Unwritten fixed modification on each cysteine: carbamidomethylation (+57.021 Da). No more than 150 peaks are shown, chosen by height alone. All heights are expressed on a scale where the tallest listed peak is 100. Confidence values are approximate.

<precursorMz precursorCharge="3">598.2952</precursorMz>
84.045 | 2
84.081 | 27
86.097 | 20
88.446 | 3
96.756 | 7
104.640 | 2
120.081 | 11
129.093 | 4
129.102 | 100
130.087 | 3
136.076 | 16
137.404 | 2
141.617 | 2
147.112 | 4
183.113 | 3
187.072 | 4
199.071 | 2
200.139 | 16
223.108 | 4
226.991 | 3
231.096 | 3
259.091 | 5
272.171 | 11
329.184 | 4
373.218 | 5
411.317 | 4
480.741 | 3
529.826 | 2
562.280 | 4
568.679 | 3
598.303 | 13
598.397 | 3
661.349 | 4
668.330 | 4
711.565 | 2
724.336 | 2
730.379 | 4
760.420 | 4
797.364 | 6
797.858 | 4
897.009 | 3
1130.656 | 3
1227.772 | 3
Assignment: AKEEFLDTEDNKTPR - almost certain, 99%
Chemical formula: C76H121N21O29 | Calculated mass: 1791.8639 Da | Bonds covered: 7 of 14 | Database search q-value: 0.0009 | Protein match: Major vault protein (TRIADDRAFT_64160, B3S4E2) | Observed mass: 1791.864 Da
Ion assignments:
  84.045 imm(E-H2O)
  84.081 imm(K-NH3)
  86.097 imm(L/I)
  120.081 imm(F)
  183.113 b(2)-NH3
  200.139 b(2)
  272.171 y(2)
  329.184 b(3)
  373.218 y(3)
  480.741 y(8)++
  668.330 y(11)++
  724.336 y(12)-NH3++
  730.379 y(6)
  797.364 y(13)++

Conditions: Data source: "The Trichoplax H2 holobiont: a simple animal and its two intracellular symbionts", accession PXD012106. In terms of species, the sample is from Trichoplax sp. H2. Sample details: material: whole animals. Digested with trypsin. Setup: Q Exactive, HCD.